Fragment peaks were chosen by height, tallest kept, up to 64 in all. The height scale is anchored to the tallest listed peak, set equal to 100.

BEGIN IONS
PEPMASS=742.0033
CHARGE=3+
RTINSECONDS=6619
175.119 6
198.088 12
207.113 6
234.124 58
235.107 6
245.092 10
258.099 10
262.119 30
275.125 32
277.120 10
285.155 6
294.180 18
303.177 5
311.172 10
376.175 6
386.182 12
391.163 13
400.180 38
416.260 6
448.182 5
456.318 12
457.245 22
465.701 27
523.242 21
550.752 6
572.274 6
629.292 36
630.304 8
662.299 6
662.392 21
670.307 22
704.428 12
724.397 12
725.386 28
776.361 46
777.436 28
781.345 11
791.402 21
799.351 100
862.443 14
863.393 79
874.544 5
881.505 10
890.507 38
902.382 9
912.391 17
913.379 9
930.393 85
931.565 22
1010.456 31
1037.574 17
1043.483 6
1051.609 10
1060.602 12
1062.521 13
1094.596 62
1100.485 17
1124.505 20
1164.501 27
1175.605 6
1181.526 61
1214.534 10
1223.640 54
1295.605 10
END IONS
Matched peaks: 294.180 y2 +FK | 457.245 y3 +Y | 572.274 y4 +D | 629.292 y5 +G | 776.361 y6 +F | 863.393 y7 +S | 1010.456 y8 +F | 1124.505 y9 +N | 1181.526 y10 +G | 275.125 b2 +HH | 376.175 b3 +T | 523.242 b4 +F | 670.307 b5 +F | 799.351 b6 +E | 400.180 b6²⁺ | 930.393 b7 +M | 465.701 b7²⁺ | 1043.483 b8 +L | 1100.485 b9 +G | 550.752 b9²⁺ | 1214.534 b10 +N | 1164.501 y10-NH3 | 781.345 b6-H2O | 912.391 b7-H2O | 207.113 FS-CO internal | 235.107 FS internal | 277.120 FE internal | 285.155 LGN internal | 386.182 HTF internal
Sequence: HHTFFEMLGNFSFGDYFK
Confidence in the match: confident, 99%
Not ruled out: none in contention
Monoisotopic mass: 2222.9884 Da
Intensity explained: 56%
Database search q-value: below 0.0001
Taxon: Paracoccus denitrificans
Neutral mass: 2222.988 Da
Order not fixed by the main ion series: F17-K18
Probable second peptide in the scan: NFEGFLDFVLQR, 2+, precursor 742.88. Ions: 175.119 y1 | 262.119 b2 | 303.177 y2 | 391.163 b3 | 416.260 y3 | 448.182 b4 | 890.507 y7 | 1037.574 y8 | 1094.596 y9 | 1223.640 y10

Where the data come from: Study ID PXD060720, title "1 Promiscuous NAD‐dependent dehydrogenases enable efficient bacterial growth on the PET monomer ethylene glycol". Material from Paracoccus denitrificans SD1 was analysed. Sample details: material: cells. Proteins were proteolysed with trypsin. Tandem mass spectra were obtained on Orbitrap Exploris 480 by means of HCD fragmentation.